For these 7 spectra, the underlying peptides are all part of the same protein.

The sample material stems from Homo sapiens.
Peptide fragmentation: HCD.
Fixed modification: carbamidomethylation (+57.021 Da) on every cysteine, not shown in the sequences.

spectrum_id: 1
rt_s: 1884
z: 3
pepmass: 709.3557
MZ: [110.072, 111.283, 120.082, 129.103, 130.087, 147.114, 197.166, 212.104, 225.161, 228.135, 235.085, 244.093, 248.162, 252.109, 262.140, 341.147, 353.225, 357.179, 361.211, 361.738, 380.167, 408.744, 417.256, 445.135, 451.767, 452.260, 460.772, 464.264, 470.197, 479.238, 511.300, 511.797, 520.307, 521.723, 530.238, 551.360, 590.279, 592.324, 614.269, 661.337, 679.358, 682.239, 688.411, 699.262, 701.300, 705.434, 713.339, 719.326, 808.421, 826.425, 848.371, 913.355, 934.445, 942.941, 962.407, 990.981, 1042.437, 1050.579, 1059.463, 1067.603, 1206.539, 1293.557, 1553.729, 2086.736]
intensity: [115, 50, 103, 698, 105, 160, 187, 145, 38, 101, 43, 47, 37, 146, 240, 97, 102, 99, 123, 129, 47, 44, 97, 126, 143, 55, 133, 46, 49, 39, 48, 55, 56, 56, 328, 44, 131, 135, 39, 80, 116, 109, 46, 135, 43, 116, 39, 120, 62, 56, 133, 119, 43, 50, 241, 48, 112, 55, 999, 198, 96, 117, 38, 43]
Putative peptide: KILVNHQSFPNEENDVDK
Match confidence: 0.99
Peak identities: 110.07 Imm-H, 120.08 Imm-F, 129.10 y(1)-18, 130.09 y(1)-17, 147.11 y(1), 212.10 int PN, 225.16 b(2)-17, 244.09 int NE, 252.11 int NH, 262.14 y(2), 341.15 int PNE, 353.23 b(6)^2, 361.21 y(3), 380.17 int NHQ, 408.74 b(7)-17^2, 417.26 b(7)^2, 451.77 b(8)-18^2, 452.26 b(8)-17^2, 460.77 b(8)^2, 464.26 int LVNH, 479.24 int VNHQ, 521.72 y(9)-17^2, 530.24 y(9)^2, 551.36 b(5)-17, 590.28 y(5), 688.41 b(6)-17, 699.26 int PNEEND, 705.43 b(6), 719.33 y(6), 848.37 y(7), 934.45 y(16)-17^2, 942.94 y(16)^2, 962.41 y(8), 990.98 y(17)-17^2, 1042.44 y(9)-17, 1050.58 b(9)-17, 1059.46 y(9), 1067.60 b(9), 1206.54 y(10), 1293.56 y(11)

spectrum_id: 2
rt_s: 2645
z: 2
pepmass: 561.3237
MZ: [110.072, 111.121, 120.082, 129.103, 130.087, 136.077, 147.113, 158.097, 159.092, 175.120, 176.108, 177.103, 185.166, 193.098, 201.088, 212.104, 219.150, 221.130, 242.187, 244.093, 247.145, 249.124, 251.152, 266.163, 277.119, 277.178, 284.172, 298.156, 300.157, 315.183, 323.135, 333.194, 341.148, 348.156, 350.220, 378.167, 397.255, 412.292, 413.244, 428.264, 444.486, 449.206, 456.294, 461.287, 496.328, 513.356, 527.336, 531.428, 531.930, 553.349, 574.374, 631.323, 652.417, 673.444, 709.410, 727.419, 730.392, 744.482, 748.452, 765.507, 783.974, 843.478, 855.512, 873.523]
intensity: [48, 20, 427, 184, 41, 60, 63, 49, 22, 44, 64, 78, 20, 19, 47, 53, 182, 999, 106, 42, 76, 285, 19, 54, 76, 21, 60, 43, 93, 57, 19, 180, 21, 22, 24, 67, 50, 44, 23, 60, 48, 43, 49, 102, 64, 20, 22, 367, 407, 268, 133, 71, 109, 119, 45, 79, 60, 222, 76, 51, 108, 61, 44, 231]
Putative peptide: TFEAVLKWK
Match confidence: 0.99
Peak identities: 120.08 Imm-F, 129.10 y(1)-18, 130.09 y(1)-17, 147.11 y(1), 159.09 Imm-W, 201.09 int EA, 221.13 a(2), 242.19 int LK, 249.12 b(2), 277.12 int FE, 300.16 int EAV, 315.18 y(2)-18, 333.19 y(2), 348.16 int FEA, 378.17 b(3), 412.29 int AVLK, 413.24 int EAVL, 428.26 y(7)-18^2, 449.21 b(4), 461.29 y(3), 527.34 int VLKW, 574.37 y(4), 673.44 y(5), 744.48 y(6), 855.51 y(7)-18, 873.52 y(7)

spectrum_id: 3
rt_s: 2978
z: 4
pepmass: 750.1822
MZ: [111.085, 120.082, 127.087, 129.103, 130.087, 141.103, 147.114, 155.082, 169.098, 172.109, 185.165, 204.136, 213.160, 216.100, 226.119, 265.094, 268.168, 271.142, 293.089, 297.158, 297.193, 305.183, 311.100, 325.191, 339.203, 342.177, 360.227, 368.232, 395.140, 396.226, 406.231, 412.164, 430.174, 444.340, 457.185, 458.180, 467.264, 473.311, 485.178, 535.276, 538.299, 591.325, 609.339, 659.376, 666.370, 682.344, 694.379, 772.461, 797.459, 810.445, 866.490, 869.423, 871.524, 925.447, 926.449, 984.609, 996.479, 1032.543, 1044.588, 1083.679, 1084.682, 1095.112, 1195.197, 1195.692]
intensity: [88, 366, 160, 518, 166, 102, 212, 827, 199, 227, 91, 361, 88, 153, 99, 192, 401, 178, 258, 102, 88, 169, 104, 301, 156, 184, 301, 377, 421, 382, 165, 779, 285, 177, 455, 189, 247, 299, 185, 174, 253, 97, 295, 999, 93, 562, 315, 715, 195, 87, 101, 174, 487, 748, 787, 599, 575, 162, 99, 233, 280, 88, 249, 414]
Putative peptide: PGLGAAAAPAPETREHLFKVLVIGELGVGK
Match confidence: 0.99
Peak identities: 120.08 Imm-F, 127.09 a(2), 129.10 y(1)-18, 130.09 y(1)-17, 141.10 int AP-28, 147.11 y(1), 155.08 b(2), 169.10 int AP, 185.17 int VL-28, 204.14 y(2), 213.16 int VL, 268.17 b(3), 271.14 int GAAA, 297.19 a(4), 325.19 b(4), 360.23 y(4), 368.23 a(5), 396.23 b(5), 467.26 b(6), 473.31 y(5), 538.30 b(7), 591.33 b(8)-18, 609.34 b(8), 659.38 y(7), 772.46 y(8), 871.52 y(9), 984.61 y(10), 1083.68 y(11), 1084.68 y(11)+i, 1195.20 y(22)^2, 1195.69 y(22)^2+i

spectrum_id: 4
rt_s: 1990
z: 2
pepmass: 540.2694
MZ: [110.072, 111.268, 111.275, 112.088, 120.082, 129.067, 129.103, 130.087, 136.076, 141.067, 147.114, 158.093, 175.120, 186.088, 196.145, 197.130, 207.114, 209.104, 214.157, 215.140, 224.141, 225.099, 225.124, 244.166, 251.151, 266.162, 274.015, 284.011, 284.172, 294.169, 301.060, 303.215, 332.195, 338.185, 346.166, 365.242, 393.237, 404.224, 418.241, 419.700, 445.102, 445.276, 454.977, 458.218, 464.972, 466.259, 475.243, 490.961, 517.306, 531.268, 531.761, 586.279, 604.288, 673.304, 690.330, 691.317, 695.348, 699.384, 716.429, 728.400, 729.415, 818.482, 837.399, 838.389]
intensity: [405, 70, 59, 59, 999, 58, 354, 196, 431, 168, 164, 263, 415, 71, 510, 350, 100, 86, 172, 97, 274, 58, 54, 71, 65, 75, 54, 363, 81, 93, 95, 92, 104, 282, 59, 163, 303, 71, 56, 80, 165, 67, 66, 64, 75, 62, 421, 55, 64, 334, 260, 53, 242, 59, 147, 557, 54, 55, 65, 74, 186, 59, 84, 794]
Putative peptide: QLFSQ[Deamidated]HYR
Match confidence: 0.99
Peak identities: 110.07 Imm-H, 112.09 Imm-R-17, 120.08 Imm-F, 136.08 Imm-Y, 158.09 y(1)-17, 175.12 y(1), 214.16 a(2), 224.14 b(2)-18, 225.12 b(2)-17, 338.19 y(2), 346.17 y(5)^2, 419.70 y(6)^2, 458.22 y(3)-17, 475.24 y(3), 531.27 parent-18^2, 531.76 parent-17^2, 586.28 y(4)-18, 604.29 y(4), 673.30 y(5)-18, 691.32 y(5), 838.39 y(6)

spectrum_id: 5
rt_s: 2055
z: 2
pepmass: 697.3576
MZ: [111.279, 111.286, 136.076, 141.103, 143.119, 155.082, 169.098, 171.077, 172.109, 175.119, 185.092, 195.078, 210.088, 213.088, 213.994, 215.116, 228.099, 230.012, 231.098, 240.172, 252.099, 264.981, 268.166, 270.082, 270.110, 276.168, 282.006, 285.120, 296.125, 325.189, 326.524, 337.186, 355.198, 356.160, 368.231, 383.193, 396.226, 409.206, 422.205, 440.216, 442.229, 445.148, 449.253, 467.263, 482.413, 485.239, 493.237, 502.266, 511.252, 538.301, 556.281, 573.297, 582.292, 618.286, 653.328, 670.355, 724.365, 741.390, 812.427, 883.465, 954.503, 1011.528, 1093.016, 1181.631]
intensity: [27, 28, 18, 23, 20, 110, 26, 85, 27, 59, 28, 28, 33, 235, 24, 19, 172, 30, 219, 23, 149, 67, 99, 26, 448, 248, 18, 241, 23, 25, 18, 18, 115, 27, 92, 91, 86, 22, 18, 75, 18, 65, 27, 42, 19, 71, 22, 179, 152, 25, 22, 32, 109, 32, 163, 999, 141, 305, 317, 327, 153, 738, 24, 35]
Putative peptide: DPGLGAAAAPAPETR
Match confidence: 0.99
Peak identities: 141.10 int AP-28, 155.08 int PG, 169.10 int AP, 175.12 y(1), 185.09 a(2), 195.08 b(2)-18, 213.09 b(2), 231.10 int ET, 252.10 b(3)-18, 268.17 int PGL, 270.11 b(3), 276.17 y(2), 325.19 int PGLG, 337.19 int APAP, 355.20 a(4), 383.19 b(4), 396.23 int PGLGA, 422.21 b(5)-18, 440.22 b(5), 467.26 int PGLGAA, 485.24 y(4)-17, 493.24 b(6)-18, 502.27 y(4), 511.25 b(6), 556.28 y(5)-17, 573.30 y(5), 582.29 b(7), 653.33 b(8), 670.36 y(6), 724.37 b(9), 741.39 y(7), 812.43 y(8), 883.47 y(9), 954.50 y(10), 1011.53 y(11), 1181.63 y(13)

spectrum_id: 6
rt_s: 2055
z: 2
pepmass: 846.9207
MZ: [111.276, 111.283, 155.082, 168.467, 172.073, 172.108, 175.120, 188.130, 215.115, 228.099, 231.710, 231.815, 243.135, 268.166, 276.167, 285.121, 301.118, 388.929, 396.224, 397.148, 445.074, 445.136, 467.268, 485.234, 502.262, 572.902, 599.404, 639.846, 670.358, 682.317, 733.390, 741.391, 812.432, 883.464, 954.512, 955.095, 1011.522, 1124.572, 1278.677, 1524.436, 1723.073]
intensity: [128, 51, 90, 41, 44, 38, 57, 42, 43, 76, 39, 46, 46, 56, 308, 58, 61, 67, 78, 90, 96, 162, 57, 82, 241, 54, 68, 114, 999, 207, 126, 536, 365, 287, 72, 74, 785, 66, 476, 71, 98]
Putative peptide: GGGAGDPGLGAAAAPAPETR
Match confidence: 0.99
Peak identities: 155.08 int PG, 172.07 b(3), 175.12 y(1), 268.17 int PGL, 276.17 y(2), 396.22 int PGLGA, 397.15 b(6)-18, 485.23 y(4)-17, 502.26 y(4), 639.85 y(14)^2, 670.36 y(6), 682.32 b(9), 741.39 y(7), 812.43 y(8), 883.46 y(9), 954.51 y(10), 1011.52 y(11), 1278.68 y(14)

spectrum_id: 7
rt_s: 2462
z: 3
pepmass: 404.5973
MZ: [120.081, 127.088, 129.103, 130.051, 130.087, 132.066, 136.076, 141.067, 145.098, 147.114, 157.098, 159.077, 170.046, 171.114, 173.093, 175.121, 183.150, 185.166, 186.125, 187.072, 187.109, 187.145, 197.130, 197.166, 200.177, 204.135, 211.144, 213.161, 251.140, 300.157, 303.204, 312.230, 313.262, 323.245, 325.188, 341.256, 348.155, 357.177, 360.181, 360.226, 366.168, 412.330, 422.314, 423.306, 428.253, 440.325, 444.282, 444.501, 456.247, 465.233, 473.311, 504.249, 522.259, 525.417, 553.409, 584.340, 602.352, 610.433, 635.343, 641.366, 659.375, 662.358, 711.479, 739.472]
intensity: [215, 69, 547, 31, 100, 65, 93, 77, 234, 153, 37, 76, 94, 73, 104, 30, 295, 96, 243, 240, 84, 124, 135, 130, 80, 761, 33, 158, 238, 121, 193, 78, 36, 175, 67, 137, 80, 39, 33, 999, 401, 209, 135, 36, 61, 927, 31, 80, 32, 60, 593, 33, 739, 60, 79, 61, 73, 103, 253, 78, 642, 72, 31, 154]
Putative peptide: KVLVIGELGVGK
Match confidence: 0.99
Peak identities: 129.10 y(1)-18, 130.09 y(1)-17, 147.11 y(1), 157.10 int GV, 159.08 int GE-28, 171.11 int IG, 185.17 int VL-28, 186.13 y(2)-18, 187.07 int GE, 187.11 y(2)-17, 200.18 a(2), 204.14 y(2), 211.14 b(2)-17, 213.16 int VL, 300.16 int IGE, 303.20 y(3), 312.23 int VLV, 313.26 a(3), 323.25 b(3)-18, 341.26 b(3), 357.18 int GELG, 360.23 y(4), 412.33 a(4), 422.31 b(4)-18, 440.33 b(4), 473.31 y(5), 525.42 a(5), 553.41 b(5), 584.34 y(6)-18, 602.35 y(6), 610.43 b(6), 641.37 y(7)-18, 659.38 y(7), 711.48 a(7), 739.47 b(7)

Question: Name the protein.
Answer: Ras-related protein Rab-32 (RAB32, Q13637).

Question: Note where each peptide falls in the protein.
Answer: GGGAGDPGLGAAAAPAPETR (3-22), DPGLGAAAAPAPETR (8-22), PGLGAAAAPAPETREHLFKVLVIGELGVGK (9-38), KVLVIGELGVGK (27-38), QLFSQHYR (48-55), TFEAVLKWK (113-121), KILVNHQSFPNEENDVDK (191-208).

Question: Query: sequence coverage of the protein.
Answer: 71 of 225 residues; coverage 32%.